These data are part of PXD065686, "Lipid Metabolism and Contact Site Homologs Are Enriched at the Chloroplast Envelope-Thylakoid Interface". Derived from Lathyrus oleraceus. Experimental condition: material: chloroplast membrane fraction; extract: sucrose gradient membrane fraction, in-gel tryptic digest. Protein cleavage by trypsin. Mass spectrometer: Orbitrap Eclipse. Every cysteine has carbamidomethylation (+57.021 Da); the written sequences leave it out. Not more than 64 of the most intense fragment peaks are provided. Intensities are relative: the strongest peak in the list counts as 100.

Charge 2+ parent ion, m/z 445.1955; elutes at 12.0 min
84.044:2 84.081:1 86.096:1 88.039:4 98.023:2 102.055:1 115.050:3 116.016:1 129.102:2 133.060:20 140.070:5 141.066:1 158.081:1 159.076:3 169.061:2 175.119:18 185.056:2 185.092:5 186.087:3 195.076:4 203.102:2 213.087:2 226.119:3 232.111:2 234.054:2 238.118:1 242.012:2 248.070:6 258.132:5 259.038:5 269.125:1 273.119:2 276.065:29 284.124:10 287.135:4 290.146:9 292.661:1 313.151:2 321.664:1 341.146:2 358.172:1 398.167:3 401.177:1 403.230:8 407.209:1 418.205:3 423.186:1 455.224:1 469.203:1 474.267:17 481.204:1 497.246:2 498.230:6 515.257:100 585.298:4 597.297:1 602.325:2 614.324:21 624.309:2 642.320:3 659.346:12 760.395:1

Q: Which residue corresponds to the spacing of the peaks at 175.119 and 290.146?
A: It works out to 115.027, which fits aspartate (D) (residue mass 115.027).

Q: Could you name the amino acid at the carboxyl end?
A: Arginine, R.

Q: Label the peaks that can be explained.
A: 175.119: y1 +R, 290.146: y2 +D, 418.205: y3 +Q, 515.257: y4 +P, 258.132: y4(2+), 614.324: y5 +V, 276.065: b2 +DC, 273.119: y2-NH3, 401.177: y3-NH3, 497.246: y4-H2O, 498.230: y4-NH3, 597.297: y5-NH3, 88.039: a1, 248.070: a2, 226.119: int PQ, 341.146: int PQD, 84.044: Imm-Q-NH3

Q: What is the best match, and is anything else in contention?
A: DCVPQDR (99%)

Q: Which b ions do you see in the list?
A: b2.

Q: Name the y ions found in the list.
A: y1, y2, y3, y4 and y5.